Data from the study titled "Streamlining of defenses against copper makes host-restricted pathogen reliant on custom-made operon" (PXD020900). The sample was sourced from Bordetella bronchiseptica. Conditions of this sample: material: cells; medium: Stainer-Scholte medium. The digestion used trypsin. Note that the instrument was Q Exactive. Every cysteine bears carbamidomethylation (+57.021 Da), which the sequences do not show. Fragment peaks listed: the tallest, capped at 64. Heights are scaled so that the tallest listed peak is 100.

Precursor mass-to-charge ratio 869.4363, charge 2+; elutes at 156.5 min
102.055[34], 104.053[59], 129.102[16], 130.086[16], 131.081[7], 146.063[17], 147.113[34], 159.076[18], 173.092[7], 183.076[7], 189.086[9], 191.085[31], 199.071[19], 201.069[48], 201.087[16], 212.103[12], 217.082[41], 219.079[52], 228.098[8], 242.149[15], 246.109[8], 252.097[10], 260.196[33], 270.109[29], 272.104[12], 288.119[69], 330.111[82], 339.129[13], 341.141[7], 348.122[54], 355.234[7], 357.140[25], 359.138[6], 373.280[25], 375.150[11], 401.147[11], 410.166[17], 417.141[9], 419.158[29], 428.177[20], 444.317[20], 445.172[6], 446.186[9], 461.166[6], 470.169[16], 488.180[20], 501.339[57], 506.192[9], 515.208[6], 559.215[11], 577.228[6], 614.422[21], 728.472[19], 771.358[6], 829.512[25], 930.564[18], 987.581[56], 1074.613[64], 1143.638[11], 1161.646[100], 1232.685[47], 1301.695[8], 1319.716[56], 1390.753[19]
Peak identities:
- 147.113: y1 +K
- 260.196: y2 +L
- 373.280: y3 +L
- 444.317: y4 +A
- 501.339: y5 +G
- 614.422: y6 +L
- 728.472: y7 +N
- 829.512: y8 +T
- 930.564: y9 +T
- 987.581: y10 +G
- 1074.613: y11 +S
- 1161.646: y12 +S
- 1232.685: y13 +A
- 1319.716: y14 +S
- 1390.753: y15 +A
- 219.079: b2 +MS
- 348.122: b3 +E
- 419.158: b4 +A
- 506.192: b5 +S
- 577.228: b6 +A
- 129.102: y1-H2O
- 130.086: y1-NH3
- 1143.638: y12-H2O
- 1301.695: y14-H2O
- 201.069: b2-H2O
- 330.111: b3-H2O
- 401.147: b4-H2O
- 488.180: b5-H2O
- 559.215: b6-H2O
- 191.085: a2
- 131.081: AS-CO internal
- 159.076: AS internal
- 173.092: EA-CO internal
- 183.076: EA-H2O internal
- 189.086: SE-CO internal
- 199.071: SE-H2O internal
- 201.087: EA internal
- 217.082: SE internal
- 228.098: SAS-H2O internal
- 242.149: LGA internal
- 246.109: SAS internal
- 270.109: SEA-H2O internal
- 288.119: SEA internal
- 355.234: LGAL internal
- 375.150: SEAS internal
- 102.055: imm. E
- 104.053: imm. M
Call: MSEASASSGTTNLGALLK
Assignment confidence: firm
Runners-up: none close
PTMs: none
Formula: C71H124N20O28S
Theoretical neutral mass: 1736.8615 Da
Precursor mass error: -2.0 ppm
Intensity explained: 87%
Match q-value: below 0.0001
Protein match: 30S ribosomal protein S1 (rpsA, A0ABR4RBB5)
Location: 544-561
Precursor neutral mass: 1736.858 Da
Order not fixed by the main ion series: M1-S2